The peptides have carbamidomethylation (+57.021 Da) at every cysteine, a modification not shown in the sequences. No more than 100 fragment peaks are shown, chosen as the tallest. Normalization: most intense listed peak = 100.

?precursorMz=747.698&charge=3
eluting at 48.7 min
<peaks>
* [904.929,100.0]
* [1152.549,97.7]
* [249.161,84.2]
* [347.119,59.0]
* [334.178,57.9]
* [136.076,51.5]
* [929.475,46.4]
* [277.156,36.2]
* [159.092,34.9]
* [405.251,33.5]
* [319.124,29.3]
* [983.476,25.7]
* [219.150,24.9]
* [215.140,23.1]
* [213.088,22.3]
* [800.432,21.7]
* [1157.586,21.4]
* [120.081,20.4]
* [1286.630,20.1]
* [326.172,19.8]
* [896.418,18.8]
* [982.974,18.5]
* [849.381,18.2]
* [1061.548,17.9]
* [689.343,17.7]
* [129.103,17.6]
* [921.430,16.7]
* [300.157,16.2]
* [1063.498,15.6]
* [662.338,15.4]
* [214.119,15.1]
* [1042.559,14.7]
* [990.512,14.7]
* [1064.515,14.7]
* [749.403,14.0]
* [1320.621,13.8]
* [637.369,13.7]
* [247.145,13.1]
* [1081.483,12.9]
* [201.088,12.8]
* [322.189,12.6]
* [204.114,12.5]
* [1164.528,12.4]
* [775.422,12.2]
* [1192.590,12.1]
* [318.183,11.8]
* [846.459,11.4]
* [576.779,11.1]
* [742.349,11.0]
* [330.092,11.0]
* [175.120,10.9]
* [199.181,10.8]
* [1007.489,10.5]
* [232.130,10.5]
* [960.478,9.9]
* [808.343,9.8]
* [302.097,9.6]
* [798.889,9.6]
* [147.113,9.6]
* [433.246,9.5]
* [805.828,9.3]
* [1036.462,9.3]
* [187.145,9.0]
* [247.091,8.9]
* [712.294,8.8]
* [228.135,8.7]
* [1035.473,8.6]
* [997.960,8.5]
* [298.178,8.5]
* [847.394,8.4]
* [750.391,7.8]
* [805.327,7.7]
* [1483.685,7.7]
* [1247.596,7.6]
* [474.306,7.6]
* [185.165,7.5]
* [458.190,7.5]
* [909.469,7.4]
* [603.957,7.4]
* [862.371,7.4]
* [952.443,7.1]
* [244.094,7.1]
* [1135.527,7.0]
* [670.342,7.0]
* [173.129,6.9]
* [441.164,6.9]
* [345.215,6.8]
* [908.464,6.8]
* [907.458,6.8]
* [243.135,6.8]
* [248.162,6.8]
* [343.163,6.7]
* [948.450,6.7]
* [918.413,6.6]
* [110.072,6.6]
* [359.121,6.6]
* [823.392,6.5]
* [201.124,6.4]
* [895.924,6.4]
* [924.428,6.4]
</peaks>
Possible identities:
* YIGVPDIYGVDQNHGTTYTK, 99%
Theoretical neutral mass: 2240.0750 Da
Share of listed intensity explained: 35%
Cleavages seen: 10 of 19
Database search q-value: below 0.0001
Explained peaks:
  147.11 y1
  248.16 y2
  670.34 y6
  1164.53 y10
  1483.69 y13
  742.35 y13^2+
  798.89 y14^2+
  904.93 y16^2+
  982.97 y18^2+
  277.16 b2
  334.18 b3
  433.25 b4
  1192.59 b11
  129.10 y1-18
  847.39 y15-18^2+
  895.92 y16-18^2+
  896.42 y16-17^2+
  960.48 b9-18
  249.16 a2
  405.25 a4
  326.17 int(PDI)
  343.16 int(VDQ)
  110.07 immonium H
  136.08 immonium Y
  983.48 y18^2+ isotope

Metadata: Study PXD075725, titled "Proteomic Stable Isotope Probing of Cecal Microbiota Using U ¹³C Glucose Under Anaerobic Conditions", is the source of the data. The peptides result from digestion with trypsin. Instrument = Orbitrap Fusion Lumos; fragmentation = HCD.